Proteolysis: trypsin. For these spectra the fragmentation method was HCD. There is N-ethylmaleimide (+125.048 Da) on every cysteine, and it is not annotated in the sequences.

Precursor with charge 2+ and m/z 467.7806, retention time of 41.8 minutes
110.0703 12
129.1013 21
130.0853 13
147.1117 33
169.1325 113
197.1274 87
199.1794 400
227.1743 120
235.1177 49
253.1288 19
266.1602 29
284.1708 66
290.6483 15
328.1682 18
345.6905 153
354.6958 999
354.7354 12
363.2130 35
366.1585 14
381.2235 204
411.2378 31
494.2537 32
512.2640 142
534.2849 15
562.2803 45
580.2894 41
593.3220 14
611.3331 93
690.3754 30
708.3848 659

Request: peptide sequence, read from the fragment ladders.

The precursor at m/z 467.7806, charge 2+, has a neutral mass of 933.547 Da.

y series, C-terminal residue first, counted from water plus a proton (19.018):
y1 147.1117: +128.0939 = K
y2 284.1708: +137.0591 = H
y3 381.2235: +97.0527 = P
y4 512.2640: +131.0405 = M
y5 611.3331: +99.0691 = V
y6 708.3848: +97.0517 = P
Subtract the last y ion from the whole peptide (MH+): 226.17 = tentatively L/I + L/I

From these steps alone: {226.17}PVMPHK.

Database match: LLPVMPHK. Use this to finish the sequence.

226.17 Da is LL, whose residues add up to 226.168.
Total: 933.547 Da calculated, 933.547 Da from the precursor.

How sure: very strong
Fragment assignments:
y1	147.1117
y2	284.1708
y3	381.2235
y4	512.2640
y5	611.3331
y6	708.3848
y6(2+)	354.6958
y7(2+)	411.2378
b2	227.1743
y1-H2O	129.1013
y1-NH3	130.0853
y2-H2O	266.1602
y3-H2O	363.2130
y4-H2O	494.2537
a2	199.1794
int(PV-CO)	169.1325
int(PV)	197.1274
int(PH)	235.1177
int(PVM)	328.1682
int(MPH)	366.1585
int(PVMPH)	562.2803
immonium H	110.0703